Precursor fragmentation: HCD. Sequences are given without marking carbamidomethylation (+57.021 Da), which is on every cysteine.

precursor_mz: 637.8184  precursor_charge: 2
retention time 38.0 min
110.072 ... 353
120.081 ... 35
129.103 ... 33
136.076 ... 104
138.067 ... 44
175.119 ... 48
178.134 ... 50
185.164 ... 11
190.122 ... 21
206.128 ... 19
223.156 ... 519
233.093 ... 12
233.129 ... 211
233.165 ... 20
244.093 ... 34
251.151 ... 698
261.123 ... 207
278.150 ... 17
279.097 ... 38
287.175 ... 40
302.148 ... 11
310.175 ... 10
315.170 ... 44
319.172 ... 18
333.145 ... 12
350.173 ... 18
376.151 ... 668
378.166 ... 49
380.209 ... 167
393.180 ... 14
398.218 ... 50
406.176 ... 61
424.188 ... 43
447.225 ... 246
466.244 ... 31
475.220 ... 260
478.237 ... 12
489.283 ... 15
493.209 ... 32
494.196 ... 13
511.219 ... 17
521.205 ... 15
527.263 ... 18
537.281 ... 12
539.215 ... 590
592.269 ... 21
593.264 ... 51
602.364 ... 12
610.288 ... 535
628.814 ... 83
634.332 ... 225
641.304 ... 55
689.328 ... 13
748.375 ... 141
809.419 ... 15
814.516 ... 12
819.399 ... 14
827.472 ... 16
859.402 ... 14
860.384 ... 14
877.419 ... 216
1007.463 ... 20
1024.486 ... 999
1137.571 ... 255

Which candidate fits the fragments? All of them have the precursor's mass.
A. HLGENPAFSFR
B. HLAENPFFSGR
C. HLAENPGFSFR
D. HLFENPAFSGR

D, namely HLFENPAFSGR.

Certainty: 99%
Assignments:
- 175.119: y1
- 319.172: y3
- 466.244: y4
- 537.281: y5
- 634.332: y6
- 748.375: y7
- 877.419: y8
- 1024.486: y9
- 1137.571: y10
- 251.151: b2
- 398.218: b3
- 527.263: b4
- 641.304: b5
- 302.148: y3-NH3
- 859.402: y8-H2O
- 860.384: y8-NH3
- 1007.463: y9-NH3
- 380.209: b3-H2O
- 223.156: a2
- 628.814: precursor-H2O^2+
- 244.093: EN internal
- 110.072: immonium H
- 120.081: immonium F